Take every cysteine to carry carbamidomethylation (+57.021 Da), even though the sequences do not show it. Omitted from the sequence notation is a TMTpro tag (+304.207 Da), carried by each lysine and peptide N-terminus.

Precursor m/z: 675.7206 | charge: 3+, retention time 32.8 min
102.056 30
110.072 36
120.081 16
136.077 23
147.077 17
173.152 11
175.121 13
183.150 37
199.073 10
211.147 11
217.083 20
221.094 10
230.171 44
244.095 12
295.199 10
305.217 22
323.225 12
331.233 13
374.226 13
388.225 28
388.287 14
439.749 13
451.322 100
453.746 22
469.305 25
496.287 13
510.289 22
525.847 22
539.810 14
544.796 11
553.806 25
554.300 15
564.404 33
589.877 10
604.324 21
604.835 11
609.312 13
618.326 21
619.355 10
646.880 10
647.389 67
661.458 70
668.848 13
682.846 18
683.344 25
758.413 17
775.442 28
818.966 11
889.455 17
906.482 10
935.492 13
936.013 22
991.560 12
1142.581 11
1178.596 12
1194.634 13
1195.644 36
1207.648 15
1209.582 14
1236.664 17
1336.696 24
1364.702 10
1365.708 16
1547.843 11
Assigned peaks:
y1 +K 451.32
y2 +L 564.40
y3 +P 661.46
y3++ 331.23
b5 775.44
b5++ 388.23
b6 +M 906.48
b6++ 453.75
b7++ +L 510.29
b8++ +S 553.81
b9++ +E 618.33
b10 +E 1364.70
b10++ 682.85
b5-NH3 758.41
b6-NH3 889.46
b8-H2O++ 544.80
b9-H2O++ 609.31
a10 1336.70
imm(E) 102.06
tag ion 305.22
b10++ 13C 683.34
b10 13C 1365.71
What it could be:
#1 RGAGEMLSEEPLK (confident, 99%)
Formula: C75[13C]14H151N19[15N]4O27S; Mass error: +8.8 ppm; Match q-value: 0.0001

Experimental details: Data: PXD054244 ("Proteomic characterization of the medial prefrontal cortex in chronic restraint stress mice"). Taxonomy: Mus musculus. Enzymatic digestion was performed using trypsin. Run on Orbitrap Fusion Lumos.